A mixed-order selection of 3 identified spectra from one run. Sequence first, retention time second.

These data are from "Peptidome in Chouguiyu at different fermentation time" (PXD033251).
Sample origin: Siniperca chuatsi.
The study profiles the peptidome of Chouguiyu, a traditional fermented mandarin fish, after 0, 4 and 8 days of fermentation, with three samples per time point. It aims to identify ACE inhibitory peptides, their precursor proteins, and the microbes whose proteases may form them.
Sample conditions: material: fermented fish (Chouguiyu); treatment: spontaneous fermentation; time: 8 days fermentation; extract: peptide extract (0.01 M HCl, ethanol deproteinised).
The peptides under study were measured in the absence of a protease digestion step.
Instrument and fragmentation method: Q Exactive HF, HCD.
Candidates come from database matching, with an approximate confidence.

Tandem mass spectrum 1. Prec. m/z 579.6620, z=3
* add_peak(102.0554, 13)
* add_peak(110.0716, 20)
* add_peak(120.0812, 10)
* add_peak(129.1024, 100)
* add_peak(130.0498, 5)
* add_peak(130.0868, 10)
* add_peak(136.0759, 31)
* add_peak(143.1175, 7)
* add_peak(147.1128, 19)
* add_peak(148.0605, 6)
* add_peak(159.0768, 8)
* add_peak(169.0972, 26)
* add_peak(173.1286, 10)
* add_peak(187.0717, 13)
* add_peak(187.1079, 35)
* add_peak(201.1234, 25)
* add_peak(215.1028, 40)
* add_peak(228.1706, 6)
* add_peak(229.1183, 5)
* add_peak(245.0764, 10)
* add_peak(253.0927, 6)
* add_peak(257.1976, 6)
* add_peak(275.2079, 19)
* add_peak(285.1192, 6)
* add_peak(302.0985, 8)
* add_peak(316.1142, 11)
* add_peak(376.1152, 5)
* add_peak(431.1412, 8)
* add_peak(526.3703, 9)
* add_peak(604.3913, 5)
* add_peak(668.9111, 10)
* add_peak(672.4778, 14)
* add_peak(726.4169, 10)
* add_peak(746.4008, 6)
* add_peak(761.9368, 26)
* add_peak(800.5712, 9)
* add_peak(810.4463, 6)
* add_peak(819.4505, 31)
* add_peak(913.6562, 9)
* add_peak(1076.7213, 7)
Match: VDADEMYLKGKLVKK
P(correct): 0.99
Matched peaks: 102.0554 = imm E, 129.1024 = y1-H2O, 130.0868 = y1-NH3, 136.0759 = imm Y, 147.1128 = y1, 159.0768 = DA-CO internal, 187.0717 = DA internal, 187.1079 = a2, 215.1028 = b2, 228.1706 = VK internal, 245.0764 = DE internal, 257.1976 = y2-H2O, 275.2079 = y2, 302.0985 = DAD internal, 316.1142 = ADE internal, 376.1152 = DEM internal, 431.1412 = DADE internal, 668.9111 = y11²⁺, 672.4778 = y6, 726.4169 = y12²⁺, 761.9368 = y13²⁺, 800.5712 = y7, 810.4463 = y14-H2O²⁺, 819.4505 = y14²⁺, 913.6562 = y8, 1076.7213 = y9
tR = 38.2 min

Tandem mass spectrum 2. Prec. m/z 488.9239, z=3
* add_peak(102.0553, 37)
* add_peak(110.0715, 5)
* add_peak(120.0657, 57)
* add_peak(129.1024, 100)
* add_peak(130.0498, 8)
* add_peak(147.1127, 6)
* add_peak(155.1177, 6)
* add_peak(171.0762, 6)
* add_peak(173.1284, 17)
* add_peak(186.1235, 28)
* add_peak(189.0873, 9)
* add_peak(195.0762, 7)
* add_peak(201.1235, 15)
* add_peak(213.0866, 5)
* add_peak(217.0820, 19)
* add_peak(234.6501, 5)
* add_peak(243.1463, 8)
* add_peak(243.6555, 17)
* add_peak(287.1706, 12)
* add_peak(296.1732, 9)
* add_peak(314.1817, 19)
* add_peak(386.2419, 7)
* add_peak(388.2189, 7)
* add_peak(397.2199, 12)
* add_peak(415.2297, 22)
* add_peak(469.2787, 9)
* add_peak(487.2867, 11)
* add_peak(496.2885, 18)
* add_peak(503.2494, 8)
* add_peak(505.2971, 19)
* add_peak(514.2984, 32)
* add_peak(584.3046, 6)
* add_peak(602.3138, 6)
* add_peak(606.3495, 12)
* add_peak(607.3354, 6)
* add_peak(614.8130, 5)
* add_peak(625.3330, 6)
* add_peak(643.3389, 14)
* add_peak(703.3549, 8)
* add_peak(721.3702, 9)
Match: GGKATVETDTGKTVT
P(correct): 0.99
Matched peaks: 102.0553 = y1-H2O, 120.0657 = y1, 186.1235 = GK internal, 189.0873 = TD-CO internal, 201.1235 = y2-H2O, 217.0820 = TD internal, 243.1463 = b3, 287.1706 = TGK internal, 296.1732 = b4-H2O, 314.1817 = b4, 386.2419 = GKTV internal, 388.2189 = TGKT internal, 397.2199 = b5-H2O, 415.2297 = b5, 487.2867 = y5-H2O, 496.2885 = b6-H2O, 505.2971 = y5, 514.2984 = b6, 606.3495 = y6, 614.8130 = b13-H2O²⁺, 625.3330 = b7-H2O, 643.3389 = b7, 703.3549 = y7-H2O, 721.3702 = y7
tR = 10.5 min

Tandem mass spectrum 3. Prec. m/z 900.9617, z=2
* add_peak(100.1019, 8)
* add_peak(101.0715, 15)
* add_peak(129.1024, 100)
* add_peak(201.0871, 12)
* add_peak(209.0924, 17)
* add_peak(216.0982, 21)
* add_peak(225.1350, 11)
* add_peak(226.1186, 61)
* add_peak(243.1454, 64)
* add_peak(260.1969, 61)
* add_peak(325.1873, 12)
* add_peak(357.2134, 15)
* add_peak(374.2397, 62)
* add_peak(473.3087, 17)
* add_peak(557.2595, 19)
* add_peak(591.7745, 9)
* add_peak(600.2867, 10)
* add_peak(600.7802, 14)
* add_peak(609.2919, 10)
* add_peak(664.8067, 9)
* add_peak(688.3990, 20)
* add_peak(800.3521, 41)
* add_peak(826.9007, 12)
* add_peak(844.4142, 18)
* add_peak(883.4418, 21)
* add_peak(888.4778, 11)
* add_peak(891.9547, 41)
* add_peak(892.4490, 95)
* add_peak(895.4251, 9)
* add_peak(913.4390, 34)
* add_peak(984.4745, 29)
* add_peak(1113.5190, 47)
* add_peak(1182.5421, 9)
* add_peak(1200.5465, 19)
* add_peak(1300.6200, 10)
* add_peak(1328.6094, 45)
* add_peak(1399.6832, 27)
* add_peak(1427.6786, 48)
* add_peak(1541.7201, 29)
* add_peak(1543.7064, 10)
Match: EAQERADIAESQVNKL
P(correct): 0.99
Matched peaks: 101.0715 = imm Q, 201.0871 = b2, 216.0982 = SQ internal, 243.1454 = NK internal, 260.1969 = y2, 357.2134 = y3-NH3, 374.2397 = y3, 473.3087 = y4, 557.2595 = b10²⁺, 591.7745 = b11-H2O²⁺, 600.7802 = b11²⁺, 664.8067 = b12²⁺, 688.3990 = y6, 800.3521 = b7, 826.9007 = b15-NH3²⁺, 888.4778 = y8, 891.9547 = p-H2O²⁺, 892.4490 = p-NH3²⁺, 895.4251 = b8-H2O, 913.4390 = b8, 984.4745 = b9, 1113.5190 = b10, 1182.5421 = b11-H2O, 1200.5465 = b11, 1300.6200 = a12, 1328.6094 = b12, 1399.6832 = a13, 1427.6786 = b13, 1541.7201 = b14
tR = 31.6 min